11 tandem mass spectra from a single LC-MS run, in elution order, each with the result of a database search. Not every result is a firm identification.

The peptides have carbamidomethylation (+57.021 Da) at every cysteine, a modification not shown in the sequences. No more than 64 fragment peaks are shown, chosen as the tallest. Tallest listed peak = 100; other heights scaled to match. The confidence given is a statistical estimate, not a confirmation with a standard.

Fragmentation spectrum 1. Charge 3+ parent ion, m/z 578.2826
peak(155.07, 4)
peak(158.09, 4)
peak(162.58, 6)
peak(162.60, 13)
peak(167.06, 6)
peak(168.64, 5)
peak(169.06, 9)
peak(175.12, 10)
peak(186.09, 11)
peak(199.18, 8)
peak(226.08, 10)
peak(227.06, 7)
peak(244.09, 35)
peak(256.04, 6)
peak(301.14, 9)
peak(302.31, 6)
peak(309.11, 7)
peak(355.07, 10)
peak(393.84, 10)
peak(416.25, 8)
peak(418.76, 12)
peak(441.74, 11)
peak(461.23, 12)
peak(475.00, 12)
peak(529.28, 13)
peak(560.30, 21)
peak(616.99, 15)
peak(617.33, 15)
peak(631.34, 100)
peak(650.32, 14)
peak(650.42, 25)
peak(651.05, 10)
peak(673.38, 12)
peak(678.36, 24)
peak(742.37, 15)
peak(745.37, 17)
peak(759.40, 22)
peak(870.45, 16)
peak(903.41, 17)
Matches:
* DQSTKVDEAQAVQDAK (confidence 90%)
Mods: none
Backbone bonds with an ion: 6 of 15
Order taken from the database: D1-Q2, S3-E8, Q13-K16
Peak assignments:
m/z 631.34: y6
m/z 244.09: b2
m/z 759.40: y7
m/z 560.30: y5
m/z 745.37: y14 2+
m/z 903.41: b8
m/z 742.37: y7-NH3
m/z 461.23: y4
m/z 226.08: b2-H2O
m/z 416.25: internal-STKV
m/z 227.06: b2-NH3

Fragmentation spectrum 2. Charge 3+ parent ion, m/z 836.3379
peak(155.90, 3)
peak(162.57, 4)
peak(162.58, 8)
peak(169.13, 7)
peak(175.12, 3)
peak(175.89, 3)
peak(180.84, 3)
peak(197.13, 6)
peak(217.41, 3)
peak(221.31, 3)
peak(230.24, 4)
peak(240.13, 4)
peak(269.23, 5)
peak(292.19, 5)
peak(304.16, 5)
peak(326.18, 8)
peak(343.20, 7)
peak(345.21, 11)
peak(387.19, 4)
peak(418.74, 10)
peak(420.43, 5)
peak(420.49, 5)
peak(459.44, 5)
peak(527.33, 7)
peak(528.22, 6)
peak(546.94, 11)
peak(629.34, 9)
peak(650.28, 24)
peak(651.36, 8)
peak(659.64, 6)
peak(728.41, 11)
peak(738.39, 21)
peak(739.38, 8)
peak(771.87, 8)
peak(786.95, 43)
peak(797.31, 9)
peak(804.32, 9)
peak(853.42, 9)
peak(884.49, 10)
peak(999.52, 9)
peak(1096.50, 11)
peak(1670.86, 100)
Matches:
* VPTGDTS[Phospho]PCGTEEDQDSPLHER (confidence 60%)
* VPTGDTSPCGT[Phospho]EEDQDSPLHER (confidence 15%)
* VPTGDT[Phospho]SPCGTEEDQDSPLHER (confidence 10%)
These differ only in where the modification sits.
Peak assignments (first sequence):
m/z 738.39: y6
m/z 1096.50: y9
m/z 853.42: y7
m/z 651.36: y5
m/z 326.18: y5 2+
m/z 169.13: a2
m/z 197.13: b2
m/z 304.16: y2
m/z 175.12: y1

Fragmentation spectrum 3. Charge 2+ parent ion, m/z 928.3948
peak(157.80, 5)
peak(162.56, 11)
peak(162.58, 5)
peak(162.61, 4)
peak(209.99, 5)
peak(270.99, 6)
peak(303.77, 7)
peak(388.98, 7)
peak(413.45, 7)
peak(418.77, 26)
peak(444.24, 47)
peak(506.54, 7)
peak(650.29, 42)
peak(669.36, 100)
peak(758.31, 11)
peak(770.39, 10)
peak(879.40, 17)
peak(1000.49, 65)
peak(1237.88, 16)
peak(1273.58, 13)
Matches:
* TAS[Phospho]QDCIETTPGAPEAK (confidence 50%)
* T[Phospho]ASQDCIETTPGAPEAK (confidence 35%)
These differ only in where the modification sits.
Peak assignments (first sequence):
m/z 669.36: y7
m/z 1000.49: y10
m/z 444.24: y4
m/z 879.40: precursor-H3PO4 2+
m/z 1273.58: y12
m/z 758.31: b7-H3PO4
m/z 770.39: y8

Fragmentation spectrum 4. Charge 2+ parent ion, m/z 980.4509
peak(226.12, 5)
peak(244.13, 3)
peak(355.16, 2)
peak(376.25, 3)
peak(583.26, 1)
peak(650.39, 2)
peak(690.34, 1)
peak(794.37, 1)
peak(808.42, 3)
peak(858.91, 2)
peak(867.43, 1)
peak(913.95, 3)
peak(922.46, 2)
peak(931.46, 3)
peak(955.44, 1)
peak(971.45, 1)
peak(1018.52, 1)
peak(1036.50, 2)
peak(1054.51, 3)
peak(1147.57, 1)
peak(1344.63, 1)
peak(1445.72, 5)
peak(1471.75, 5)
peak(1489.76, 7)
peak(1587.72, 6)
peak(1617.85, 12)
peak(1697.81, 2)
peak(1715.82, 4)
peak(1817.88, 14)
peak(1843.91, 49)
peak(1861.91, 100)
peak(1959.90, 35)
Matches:
* [Acetyl]-SDKPNLEEVTS[Phospho]FDKTK (confidence 65%)
* [Acetyl]-SDKPNLEEVT[Phospho]SFDKTK (confidence 20%)
These differ only in where the modification sits.
Peak assignments (first sequence):
m/z 1959.90: precursor
m/z 1617.85: y14-H3PO4
m/z 1489.76: y13-H3PO4
m/z 1587.72: y13
m/z 1715.82: y14
m/z 808.42: y7-H3PO4
m/z 931.46: precursor-H3PO4 2+
m/z 1054.51: b9
m/z 376.25: y3
m/z 1036.50: b9-H2O
m/z 1697.81: y14-H2O
m/z 355.16: b3-H2O
m/z 955.44: b8
m/z 971.45: precursor-H2O 2+
m/z 794.37: y13 2+

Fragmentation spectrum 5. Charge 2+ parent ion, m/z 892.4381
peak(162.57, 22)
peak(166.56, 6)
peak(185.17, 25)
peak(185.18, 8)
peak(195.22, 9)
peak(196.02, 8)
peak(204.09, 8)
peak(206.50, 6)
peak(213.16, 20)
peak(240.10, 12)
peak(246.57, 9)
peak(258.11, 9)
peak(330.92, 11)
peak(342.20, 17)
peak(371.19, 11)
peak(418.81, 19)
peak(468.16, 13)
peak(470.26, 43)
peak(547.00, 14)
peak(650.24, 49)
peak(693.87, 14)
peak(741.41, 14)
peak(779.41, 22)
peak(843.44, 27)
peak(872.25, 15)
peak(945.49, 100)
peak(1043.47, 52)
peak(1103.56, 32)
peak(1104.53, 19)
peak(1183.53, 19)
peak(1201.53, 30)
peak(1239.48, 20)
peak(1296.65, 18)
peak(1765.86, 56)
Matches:
* VIEQLGTPS[Phospho]PEFMKK (confidence 90%)
Mods: phosphorylation on S9
Backbone bonds with an ion: 6 of 14
Order taken from the database: V1-I2, G6-T7, P8-S9, P10-K15
Peak assignments:
m/z 945.49: y8-H3PO4
m/z 1043.47: y8
m/z 470.26: b4
m/z 1103.56: y10-H3PO4
m/z 1201.53: y10
m/z 843.44: precursor-H3PO4 2+
m/z 185.17: a2
m/z 779.41: y6
m/z 213.16: b2
m/z 1183.53: y10-H2O
m/z 342.20: b3
m/z 741.41: b7
m/z 240.10: internal-EQ-H2O
m/z 371.19: internal-IEQ
m/z 258.11: internal-EQ

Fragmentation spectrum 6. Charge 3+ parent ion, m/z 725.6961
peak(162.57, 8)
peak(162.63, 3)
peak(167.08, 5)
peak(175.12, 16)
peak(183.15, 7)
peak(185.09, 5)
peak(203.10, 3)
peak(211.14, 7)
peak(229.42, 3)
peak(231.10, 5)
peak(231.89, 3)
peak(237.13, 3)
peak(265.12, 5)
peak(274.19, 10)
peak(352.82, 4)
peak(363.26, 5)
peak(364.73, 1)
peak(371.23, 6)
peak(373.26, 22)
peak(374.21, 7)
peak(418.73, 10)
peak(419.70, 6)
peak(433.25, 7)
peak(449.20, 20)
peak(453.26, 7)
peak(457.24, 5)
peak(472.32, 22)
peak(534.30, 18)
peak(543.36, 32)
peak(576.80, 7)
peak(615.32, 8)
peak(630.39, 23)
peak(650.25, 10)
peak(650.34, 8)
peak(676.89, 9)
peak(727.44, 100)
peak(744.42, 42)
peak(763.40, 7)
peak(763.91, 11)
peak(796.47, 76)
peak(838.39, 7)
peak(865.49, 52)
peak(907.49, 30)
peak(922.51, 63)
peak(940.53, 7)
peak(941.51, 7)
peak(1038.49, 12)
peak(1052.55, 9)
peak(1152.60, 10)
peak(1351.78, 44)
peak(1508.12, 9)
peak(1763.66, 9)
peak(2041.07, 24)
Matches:
* IKEYPLYTEGSS[Phospho]PSAVVVR (confidence 95%)
Mods: phosphorylation on S12
Backbone bonds with an ion: 12 of 18
Order taken from the database: I1-E3, P5-L6, T8-E9, G10-S12
Peak assignments:
m/z 727.44: y7
m/z 796.47: y8-H3PO4
m/z 744.42: b6
m/z 543.36: y5
m/z 907.49: b7
m/z 630.39: y6
m/z 373.26: y3
m/z 472.32: y4
m/z 534.30: b4
m/z 175.12: y1
m/z 1038.49: y10
m/z 274.19: y2
m/z 940.53: y10-H3PO4
m/z 374.21: internal-YPL
m/z 183.15: internal-PL-CO
m/z 211.14: internal-PL
m/z 371.23: b3
m/z 185.09: internal-PS
m/z 167.08: internal-PS-H2O
m/z 231.10: internal-TE
m/z 265.12: internal-YT
m/z 203.10: internal-TE-CO

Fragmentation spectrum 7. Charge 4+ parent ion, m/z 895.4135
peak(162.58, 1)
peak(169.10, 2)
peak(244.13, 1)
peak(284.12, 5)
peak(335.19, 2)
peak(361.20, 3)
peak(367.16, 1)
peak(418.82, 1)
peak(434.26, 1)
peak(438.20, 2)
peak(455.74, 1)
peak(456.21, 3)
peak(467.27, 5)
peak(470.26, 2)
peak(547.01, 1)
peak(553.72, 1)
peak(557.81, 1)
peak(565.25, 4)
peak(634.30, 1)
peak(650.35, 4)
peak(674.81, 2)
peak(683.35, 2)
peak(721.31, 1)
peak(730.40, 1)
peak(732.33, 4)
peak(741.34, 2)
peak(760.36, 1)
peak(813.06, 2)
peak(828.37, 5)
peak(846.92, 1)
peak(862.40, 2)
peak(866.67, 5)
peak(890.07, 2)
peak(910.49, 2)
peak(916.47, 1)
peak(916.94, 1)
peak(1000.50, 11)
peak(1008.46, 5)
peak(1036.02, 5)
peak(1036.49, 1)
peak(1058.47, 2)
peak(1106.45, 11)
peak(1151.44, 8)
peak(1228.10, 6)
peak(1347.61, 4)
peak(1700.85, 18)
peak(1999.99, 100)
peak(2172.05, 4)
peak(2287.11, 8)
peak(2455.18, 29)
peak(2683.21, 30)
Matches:
* IQRS[Phospho]PPS[Phospho]PTPADTAPAMPEDNRPSTWALVTSK (confidence 85%)
Mods: phosphorylation on S4 and phosphorylation on S7
Backbone bonds with an ion: 10 of 31
Order taken from the database: I1-S4, P5-T9, P10-A11, P15-A16, P18-L28, T30-K32
Peak assignments:
m/z 1999.99: y18
m/z 2455.18: y23
m/z 1700.85: y15
m/z 1106.45: b9-H2O
m/z 1000.50: y18 2+
m/z 2287.11: y21
m/z 1228.10: y23 2+
m/z 1036.02: y19 2+
m/z 284.12: internal-PAD
m/z 828.37: b7-H3PO4
m/z 467.27: b4-H3PO4
m/z 2172.05: y20
m/z 565.25: b4
m/z 456.21: internal-PADTA
m/z 741.34: b6-H2O
m/z 169.10: internal-PA
m/z 335.19: y3
m/z 916.47: y16 2+
m/z 553.72: b9-H2O 2+
m/z 434.26: y4

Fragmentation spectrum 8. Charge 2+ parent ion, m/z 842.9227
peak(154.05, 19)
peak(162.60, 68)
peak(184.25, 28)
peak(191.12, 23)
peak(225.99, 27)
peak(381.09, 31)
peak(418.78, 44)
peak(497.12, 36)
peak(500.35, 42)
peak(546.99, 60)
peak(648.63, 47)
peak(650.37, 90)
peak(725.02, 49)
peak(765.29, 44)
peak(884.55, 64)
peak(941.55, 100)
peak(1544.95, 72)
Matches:
* SDGQNNQGPWTVILR (confidence 60%)
Peak assignments:
m/z 941.55: y8
m/z 884.55: y7
m/z 500.35: y4

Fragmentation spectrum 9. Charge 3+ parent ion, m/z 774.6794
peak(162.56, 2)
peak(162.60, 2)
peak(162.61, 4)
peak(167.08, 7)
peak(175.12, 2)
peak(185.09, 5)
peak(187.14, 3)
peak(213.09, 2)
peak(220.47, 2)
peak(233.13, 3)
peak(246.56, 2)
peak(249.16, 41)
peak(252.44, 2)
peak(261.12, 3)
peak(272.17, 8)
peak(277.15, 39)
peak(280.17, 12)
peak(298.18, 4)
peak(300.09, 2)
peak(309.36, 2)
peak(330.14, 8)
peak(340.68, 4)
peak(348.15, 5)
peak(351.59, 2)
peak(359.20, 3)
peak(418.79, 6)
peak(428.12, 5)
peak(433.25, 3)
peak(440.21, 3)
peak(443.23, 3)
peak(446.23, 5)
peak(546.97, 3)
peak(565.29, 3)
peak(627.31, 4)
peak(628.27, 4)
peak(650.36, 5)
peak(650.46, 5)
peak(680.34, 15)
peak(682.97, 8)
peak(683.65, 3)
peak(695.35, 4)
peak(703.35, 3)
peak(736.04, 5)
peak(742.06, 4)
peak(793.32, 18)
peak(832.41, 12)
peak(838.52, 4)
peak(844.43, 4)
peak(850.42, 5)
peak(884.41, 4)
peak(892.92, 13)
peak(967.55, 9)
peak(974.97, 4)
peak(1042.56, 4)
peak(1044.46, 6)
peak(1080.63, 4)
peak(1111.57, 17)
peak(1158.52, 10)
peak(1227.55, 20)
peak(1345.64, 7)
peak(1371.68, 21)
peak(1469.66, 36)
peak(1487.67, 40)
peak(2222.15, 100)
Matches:
* YIYPSLPYS[Phospho]PITS[Phospho]PHSSPR (confidence 80%)
* YIYPSLPYS[Phospho]PIT[Phospho]SPHSSPR (confidence 15%)
These differ only in where the modification sits.
Peak assignments (first sequence):
m/z 249.16: a2
m/z 1487.67: y13-H3PO4
m/z 277.15: b2
m/z 1227.55: y11-H3PO4
m/z 793.32: y13 2+
m/z 680.34: y6
m/z 892.92: y16-H3PO4 2+
m/z 280.17: internal-PSL-H2O
m/z 1158.52: y10
m/z 272.17: y2
m/z 330.14: internal-YPS-H2O
m/z 428.12: internal-PYS[Phospho]
m/z 348.15: internal-YPS
m/z 850.42: y8-H3PO4
m/z 446.23: y4
m/z 628.27: y16 3+
m/z 340.68: y6 2+
m/z 298.18: internal-PSL
m/z 565.29: y5-H2O
m/z 359.20: y3
m/z 175.12: y1

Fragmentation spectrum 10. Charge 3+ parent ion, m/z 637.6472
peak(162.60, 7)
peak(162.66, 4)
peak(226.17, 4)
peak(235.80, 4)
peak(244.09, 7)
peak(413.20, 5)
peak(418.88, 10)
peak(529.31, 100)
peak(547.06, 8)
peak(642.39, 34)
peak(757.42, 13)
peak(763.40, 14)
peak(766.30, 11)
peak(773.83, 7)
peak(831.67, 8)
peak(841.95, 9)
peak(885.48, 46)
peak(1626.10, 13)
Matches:
* ATT[Phospho]PSLDLFGADLPAVSR (confidence 45%)
* ATTPS[Phospho]LDLFGADLPAVSR (confidence 25%)
* AT[Phospho]TPSLDLFGADLPAVSR (confidence 15%)
These differ only in where the modification sits.
Peak assignments (first sequence):
m/z 529.31: y5
m/z 885.48: y9
m/z 642.39: y6
m/z 757.42: y7
m/z 766.30: b7
m/z 244.09: internal-GAD
m/z 413.20: internal-PSLD

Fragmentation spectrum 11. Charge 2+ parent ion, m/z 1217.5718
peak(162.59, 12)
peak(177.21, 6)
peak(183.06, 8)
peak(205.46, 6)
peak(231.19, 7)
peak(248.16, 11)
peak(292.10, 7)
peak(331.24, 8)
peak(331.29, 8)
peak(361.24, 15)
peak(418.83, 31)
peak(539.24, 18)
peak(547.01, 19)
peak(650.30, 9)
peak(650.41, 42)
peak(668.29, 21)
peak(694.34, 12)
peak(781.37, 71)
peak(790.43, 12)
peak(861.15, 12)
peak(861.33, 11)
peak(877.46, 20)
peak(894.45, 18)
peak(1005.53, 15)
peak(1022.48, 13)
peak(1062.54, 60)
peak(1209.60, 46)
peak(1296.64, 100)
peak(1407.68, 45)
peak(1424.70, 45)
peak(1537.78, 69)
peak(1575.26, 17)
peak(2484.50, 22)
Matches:
* S[Phospho]TSDLAELLQSFGGASTGGDVLTK (confidence 60%)
* STS[Phospho]DLAELLQSFGGASTGGDVLTK (confidence 20%)
* ST[Phospho]SDLAELLQSFGGASTGGDVLTK (confidence 5%)
These differ only in where the modification sits.
Peak assignments (first sequence):
m/z 1296.64: y14
m/z 1537.78: y16
m/z 1062.54: y12
m/z 1209.60: y13
m/z 1424.70: y15
m/z 1407.68: y15-NH3
m/z 877.46: y9
m/z 1005.53: y11
m/z 361.24: y3
m/z 790.43: y8
m/z 248.16: y2

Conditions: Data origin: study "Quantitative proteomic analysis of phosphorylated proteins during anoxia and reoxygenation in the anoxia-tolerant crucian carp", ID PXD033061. The sample was obtained from Carassius carassius. Protein cleavage by trypsin. Instrument for these spectra: Q Exactive.